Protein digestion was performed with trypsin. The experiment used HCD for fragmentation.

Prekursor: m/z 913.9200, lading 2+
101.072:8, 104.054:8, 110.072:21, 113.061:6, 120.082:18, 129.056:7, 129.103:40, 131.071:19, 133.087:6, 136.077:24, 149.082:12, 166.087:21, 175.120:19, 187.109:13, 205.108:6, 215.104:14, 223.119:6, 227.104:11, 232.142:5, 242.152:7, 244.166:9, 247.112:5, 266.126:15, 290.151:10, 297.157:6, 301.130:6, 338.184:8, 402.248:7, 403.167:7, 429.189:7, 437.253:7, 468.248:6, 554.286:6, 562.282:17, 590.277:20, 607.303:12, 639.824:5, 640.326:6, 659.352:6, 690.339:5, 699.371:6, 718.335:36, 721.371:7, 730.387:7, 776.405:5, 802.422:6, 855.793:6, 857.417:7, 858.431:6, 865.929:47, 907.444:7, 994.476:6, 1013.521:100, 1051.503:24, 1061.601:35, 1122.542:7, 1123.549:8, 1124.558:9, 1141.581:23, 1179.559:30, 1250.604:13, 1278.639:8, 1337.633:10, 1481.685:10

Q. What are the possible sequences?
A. DVMGSSAGAGSGEFHVYR (prob. 99%)

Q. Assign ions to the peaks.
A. y11 = 1179.559; y9 = 1051.503; imm Y = 136.077; imm H = 110.072; y11++ = 590.277; y1 = 175.120; imm F = 120.082; b2 = 215.104; a2 = 187.109; y12 = 1250.604; y13 = 1337.633; y15 = 1481.685; y10 13C2 = 1124.558; imm M = 104.054; y2 = 338.184; y10 13C = 1123.549; y7 = 907.444; y10 = 1122.542; y3 = 437.253; b4 = 403.167; y8 = 994.476

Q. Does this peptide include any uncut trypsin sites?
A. The peptide contains none.

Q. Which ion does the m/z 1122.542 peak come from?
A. At m/z 1122.542: y10, corresponding to the last 10 residues (AGSGEFHVYR), charge 1+.

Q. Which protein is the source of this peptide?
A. PRKR-interacting protein 1 (PRKRIP1, Q9H875), residues 66 to 83.